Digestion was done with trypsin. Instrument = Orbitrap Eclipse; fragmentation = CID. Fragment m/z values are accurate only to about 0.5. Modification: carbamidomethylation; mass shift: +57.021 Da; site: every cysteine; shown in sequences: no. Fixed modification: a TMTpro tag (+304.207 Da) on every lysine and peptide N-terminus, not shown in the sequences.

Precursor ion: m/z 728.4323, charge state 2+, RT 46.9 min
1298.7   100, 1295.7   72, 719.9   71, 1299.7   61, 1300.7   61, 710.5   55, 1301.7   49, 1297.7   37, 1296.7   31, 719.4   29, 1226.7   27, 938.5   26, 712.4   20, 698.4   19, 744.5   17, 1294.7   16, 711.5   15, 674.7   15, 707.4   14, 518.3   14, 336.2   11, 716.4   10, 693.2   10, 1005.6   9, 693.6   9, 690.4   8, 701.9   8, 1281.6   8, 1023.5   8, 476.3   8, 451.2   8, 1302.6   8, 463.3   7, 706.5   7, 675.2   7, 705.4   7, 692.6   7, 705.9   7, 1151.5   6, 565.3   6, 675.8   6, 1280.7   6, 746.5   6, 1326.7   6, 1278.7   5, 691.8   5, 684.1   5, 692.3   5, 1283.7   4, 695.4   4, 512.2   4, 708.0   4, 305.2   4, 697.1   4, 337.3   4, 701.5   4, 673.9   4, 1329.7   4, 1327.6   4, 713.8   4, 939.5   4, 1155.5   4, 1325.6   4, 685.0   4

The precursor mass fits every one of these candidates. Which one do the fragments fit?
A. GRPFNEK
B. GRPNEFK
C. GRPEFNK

C, peptide GRPEFNK. For the b and y ions, the match counts are 4 for A, 4 for B and 7 for C.

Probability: 0.90
Interpreted peaks:
451.2  y(1)
565.3  y(2)
712.4  y(3)
938.5  y(5)
518.3  b(2)
744.5  b(4)
1005.6  b(6)
695.4  y(3)-NH3
716.4  a(4)
719.9  parent-H2O^2
939.5  y(5) M+1